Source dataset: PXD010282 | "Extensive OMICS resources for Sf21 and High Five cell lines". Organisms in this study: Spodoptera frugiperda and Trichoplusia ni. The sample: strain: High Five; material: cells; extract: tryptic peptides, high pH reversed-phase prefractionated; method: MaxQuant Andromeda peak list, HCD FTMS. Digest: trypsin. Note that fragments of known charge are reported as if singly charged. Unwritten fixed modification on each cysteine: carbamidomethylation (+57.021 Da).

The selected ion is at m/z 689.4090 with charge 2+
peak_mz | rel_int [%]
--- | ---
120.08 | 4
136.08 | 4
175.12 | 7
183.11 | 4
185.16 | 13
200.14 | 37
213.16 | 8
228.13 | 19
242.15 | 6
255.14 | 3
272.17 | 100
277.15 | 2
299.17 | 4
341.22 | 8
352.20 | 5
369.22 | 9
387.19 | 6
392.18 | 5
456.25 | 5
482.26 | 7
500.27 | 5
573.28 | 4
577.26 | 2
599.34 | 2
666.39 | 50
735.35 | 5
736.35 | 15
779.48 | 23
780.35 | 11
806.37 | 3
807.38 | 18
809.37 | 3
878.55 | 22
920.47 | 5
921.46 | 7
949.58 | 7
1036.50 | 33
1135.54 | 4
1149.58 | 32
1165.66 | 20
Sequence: VIESAVLPSLPPR
Estimated probability: 99%
Mods: none
Species: Trichoplusia ni
Precursor neutral mass: 1376.803 Da
Residues the ladder does not order: V1-I2, E3-S4, P8-L10
Fragment assignments: {"175.12": "y1", "185.16": "a2", "213.16": "b2", "255.14": "y2-NH3", "272.17": "y2", "352.20": "y3-NH3", "369.22": "y3", "387.19": "ESAV internal", "482.26": "b5-H2O", "500.27": "b5", "599.34": "b6", "666.39": "y6", "779.48": "y7", "878.55": "y8", "949.58": "y9", "1165.66": "y11"}